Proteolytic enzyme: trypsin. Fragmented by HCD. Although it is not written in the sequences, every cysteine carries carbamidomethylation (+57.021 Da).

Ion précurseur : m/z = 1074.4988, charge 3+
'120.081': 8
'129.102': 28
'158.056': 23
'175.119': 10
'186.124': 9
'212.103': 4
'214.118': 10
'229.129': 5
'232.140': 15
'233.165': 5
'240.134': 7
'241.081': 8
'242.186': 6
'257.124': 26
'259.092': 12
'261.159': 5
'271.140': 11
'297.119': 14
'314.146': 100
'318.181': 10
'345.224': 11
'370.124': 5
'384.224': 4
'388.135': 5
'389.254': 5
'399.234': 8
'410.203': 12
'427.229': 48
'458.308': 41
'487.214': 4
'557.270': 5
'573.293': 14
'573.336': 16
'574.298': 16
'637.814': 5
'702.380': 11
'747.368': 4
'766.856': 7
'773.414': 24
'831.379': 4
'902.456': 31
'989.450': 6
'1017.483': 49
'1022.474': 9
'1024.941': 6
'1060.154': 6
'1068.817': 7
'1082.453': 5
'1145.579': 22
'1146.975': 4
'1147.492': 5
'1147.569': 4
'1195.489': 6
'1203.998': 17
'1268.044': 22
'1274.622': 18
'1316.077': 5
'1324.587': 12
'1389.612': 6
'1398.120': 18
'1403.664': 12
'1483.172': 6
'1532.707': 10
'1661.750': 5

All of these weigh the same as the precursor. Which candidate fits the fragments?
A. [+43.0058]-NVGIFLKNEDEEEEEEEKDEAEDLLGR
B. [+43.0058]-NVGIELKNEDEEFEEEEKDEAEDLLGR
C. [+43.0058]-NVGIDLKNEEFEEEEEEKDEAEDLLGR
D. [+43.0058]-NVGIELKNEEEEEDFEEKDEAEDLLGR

A, namely [+43.0058]-NVGIFLKNEDEEEEEEEKDEAEDLLGR. b and y ions matched: 31 for A, 25 for B, 24 for C and 22 for D.

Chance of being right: 99%
Fragment assignments:
120.081,immonium F
158.056,b1
175.119,y1
229.129,a2
232.140,y2
233.165,int. IF-CO
241.081,int. EE-H2O
242.186,int. LK
257.124,b2
259.092,int. EE
261.159,int. IF
297.119,b3-NH3
314.146,b3
318.181,int. GIF
345.224,y3
370.124,int. EEE-H2O
388.135,int. EEE
389.254,int. FLK
399.234,b7-H2O++
410.203,b4-NH3
427.229,b4
458.308,y4
487.214,int. KNED
557.270,b5-NH3
573.293,y10++
573.336,y5
574.298,b5
637.814,y11++
702.380,y6
766.856,y13++
773.414,y7
831.379,y14++
902.456,y8
1017.483,y9
1024.941,y17++
1068.817,precursor-NH3+++
1082.453,y18++
1145.579,y10
1146.975,y19++
1195.489,y20-NH3++
1203.998,y20++
1268.044,y21++
1274.622,y11
1324.587,y22++
1389.612,y23-NH3++
1398.120,y23++
1403.664,y12
1483.172,y25++
1532.707,y13
1661.750,y14